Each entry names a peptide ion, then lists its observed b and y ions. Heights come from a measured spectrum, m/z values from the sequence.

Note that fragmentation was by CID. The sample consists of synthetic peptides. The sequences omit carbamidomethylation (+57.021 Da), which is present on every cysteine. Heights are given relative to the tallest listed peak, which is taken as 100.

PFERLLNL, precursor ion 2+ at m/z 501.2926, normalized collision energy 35
245.1284 [8] [b2]
246.1448 [14] [y2]
322.1818 [2] [b5²⁺]
359.2289 [3] [y3]
374.1711 [5] [b3]
379.2320 [13] [y6²⁺]
435.7452 [100] [b7²⁺]
452.7662 [5] [y7²⁺]
472.3130 [4] [y4]
530.2722 [6] [b4]
628.4141 [8] [y5]
643.3562 [10] [b5]
756.4403 [49] [b6]
757.4567 [52] [y6]
870.4832 [10] [b7]
904.5251 [15] [y7]

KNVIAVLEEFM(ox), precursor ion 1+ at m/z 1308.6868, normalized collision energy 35
455.2976 [2] [b4]
526.3348 [5] [b5]
625.4032 [19] [b6]
684.2909 [2] [y5]
738.4872 [18] [b7]
783.3593 [4] [y6]
854.3964 [5] [y7]
867.5298 [26] [b8]
967.4805 [2] [y8]
996.5724 [57] [b9]
1143.6409 [100] [b10]
1180.5918 [9] [y10]

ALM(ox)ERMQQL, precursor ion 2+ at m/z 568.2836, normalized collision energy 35
185.1284 [2] [b2]
260.1605 [11] [y2]
332.1638 [2] [b3]
388.2191 [4] [y3]
438.7069 [7] [b7²⁺]
461.2065 [2] [b4]
476.2230 [18] [y7²⁺]
502.7362 [100] [b8²⁺]
519.2595 [5] [y4]
532.7650 [2] [y8²⁺]
617.3076 [8] [b5]
675.3607 [4] [y5]
748.3480 [13] [b6]
804.4033 [7] [y6]
876.4066 [35] [b7]
951.4387 [7] [y7]
1004.4652 [2] [b8]

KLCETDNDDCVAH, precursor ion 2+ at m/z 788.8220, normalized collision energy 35
227.1139 [7] [y2]
242.1863 [2] [b2]
326.1823 [3] [y3]
374.1707 [1] [b6²⁺]
402.2169 [4] [b3]
486.2129 [26] [y4]
488.7057 [1] [b8²⁺]
531.2595 [8] [b4]
546.2191 [2] [b9²⁺]
601.2399 [33] [y5]
626.2344 [4] [b10²⁺]
632.3073 [6] [b5]
668.2324 [11] [y11²⁺]
675.7687 [2] [b11²⁺]
711.2872 [3] [b12²⁺]
716.2668 [11] [y6]
724.7745 [18] [y12²⁺]
747.3342 [42] [b6]
830.3098 [46] [y7]
861.3771 [4] [b7]
945.3367 [21] [y8]
976.4041 [35] [b8]
1046.3844 [37] [y9]
1091.4310 [39] [b9]
1175.4270 [18] [y10]
1251.4617 [10] [b10]
1335.4576 [23] [y11]
1350.5300 [39] [b11]
1421.5671 [100] [b12]
1448.5416 [12] [y12]

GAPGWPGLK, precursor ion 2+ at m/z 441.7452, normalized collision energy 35
377.7159 [100] [y7²⁺]
414.2711 [2] [y4]
469.2194 [1] [b5]
657.3719 [1] [y6]
754.4246 [3] [y7]

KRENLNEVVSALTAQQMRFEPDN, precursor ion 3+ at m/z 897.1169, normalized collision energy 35
345.1405 [19] [y3]
474.1831 [1] [y4]
492.2671 [1] [b8²⁺]
528.2889 [1] [b4]
582.7587 [3] [y9²⁺]
585.3173 [1] [b10²⁺]
618.2773 [1] [y10²⁺]
621.2515 [3] [y5]
641.3729 [1] [b5]
668.8011 [1] [y11²⁺]
677.3779 [7] [b12²⁺]
725.3432 [9] [y12²⁺]
727.9017 [6] [b13²⁺]
755.4158 [3] [b6]
760.8618 [4] [y13²⁺]
763.4203 [9] [b14²⁺]
777.3526 [9] [y6]
804.3777 [6] [y14²⁺]
827.4496 [7] [b15²⁺]
853.9120 [26] [y15²⁺]
884.4584 [6] [b7]
908.3931 [4] [y7]
956.9991 [13] [b17²⁺]
967.9675 [1] [y17²⁺]
983.5269 [3] [b8]
1035.0497 [26] [b18²⁺]
1036.4517 [7] [y8]
1081.5310 [4] [y19²⁺]
1082.5953 [6] [b9]
1108.5839 [22] [b19²⁺]
1138.5524 [3] [y20²⁺]
1164.5103 [13] [y9]
1173.1051 [100] [b20²⁺]
1203.0737 [1] [y21²⁺]
1221.6316 [4] [b21²⁺]
1235.5474 [4] [y10]
1240.6644 [1] [b11]
1279.1450 [6] [b22²⁺]
1281.1243 [4] [y22²⁺]
1336.5950 [3] [y11]
1449.6791 [3] [y12]

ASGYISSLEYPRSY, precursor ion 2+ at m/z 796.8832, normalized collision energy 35
379.1612 [4] [b4]
425.2143 [2] [y3]
464.2322 [7] [y7²⁺]
492.2453 [14] [b5]
507.7482 [1] [y8²⁺]
522.2671 [100] [y4]
551.2642 [2] [y9²⁺]
579.2773 [6] [b6]
662.8303 [9] [b12²⁺]
666.3093 [6] [b7]
685.3304 [50] [y5]
689.3379 [7] [y11²⁺]
706.3463 [15] [b13²⁺]
717.8486 [9] [y12²⁺]
761.3646 [16] [y13²⁺]
779.3934 [47] [b8]
814.3730 [37] [y6]
908.4360 [23] [b9]
927.4570 [17] [y7]
1014.4891 [19] [y8]
1071.4993 [55] [b10]
1101.5211 [57] [y9]
1168.5521 [3] [b11]
1214.6052 [15] [y10]
1324.6532 [3] [b12]

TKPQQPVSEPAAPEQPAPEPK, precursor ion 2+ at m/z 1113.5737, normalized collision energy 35
470.2609 [9] [y4]
541.2980 [2] [y5]
567.7931 [1] [y11²⁺]
583.3198 [3] [b5]
638.3508 [16] [y6]
730.8726 [1] [b14²⁺]
766.4094 [14] [y7]
779.4410 [4] [b7]
822.4174 [3] [y16²⁺]
866.4730 [3] [b8]
878.9468 [3] [b17²⁺]
886.4467 [4] [y17²⁺]
992.5048 [62] [y9]
995.5156 [27] [b9]
999.0024 [100] [y19²⁺]
1040.5209 [1] [b20²⁺]
1063.5419 [14] [y10]
1092.5684 [3] [b10]
1134.5790 [2] [y11]
1163.6055 [5] [b11]
1231.6317 [78] [y12]
1234.6426 [25] [b12]
1360.6743 [10] [y13]
1447.7063 [15] [y14]
1460.7380 [7] [b14]
1546.7748 [2] [y15]
1588.7965 [11] [b15]
1643.8275 [46] [y16]
1756.8865 [9] [b17]
1771.8861 [1] [y17]
1982.9818 [3] [b19]

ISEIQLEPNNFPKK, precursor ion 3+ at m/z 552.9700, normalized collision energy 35
201.1234 [6] [b2]
330.1660 [4] [b3]
372.2605 [2] [y3]
422.7374 [21] [y7²⁺]
443.2500 [4] [b4]
487.2587 [6] [y8²⁺]
543.8007 [9] [y9²⁺]
571.3086 [4] [b5]
607.8300 [23] [y10²⁺]
664.3721 [29] [y11²⁺]
684.3926 [4] [b6]
728.8934 [97] [y12²⁺]
772.4094 [100] [y13²⁺]
813.4352 [3] [b7]
844.4676 [9] [y7]

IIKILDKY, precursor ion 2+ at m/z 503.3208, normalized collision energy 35
182.0812 [23] [y1]
227.1754 [24] [b2]
310.1761 [29] [y2]
355.2704 [10] [b3]
390.2367 [73] [y6²⁺]
412.7838 [22] [b7²⁺]
425.2031 [18] [y3]
446.7787 [20] [y7²⁺]
468.3544 [24] [b4]
538.2871 [27] [y4]
581.4385 [13] [b5]
651.3712 [47] [y5]
696.4655 [36] [b6]
779.4662 [100] [y6]
824.5604 [32] [b7]
892.5502 [7] [y7]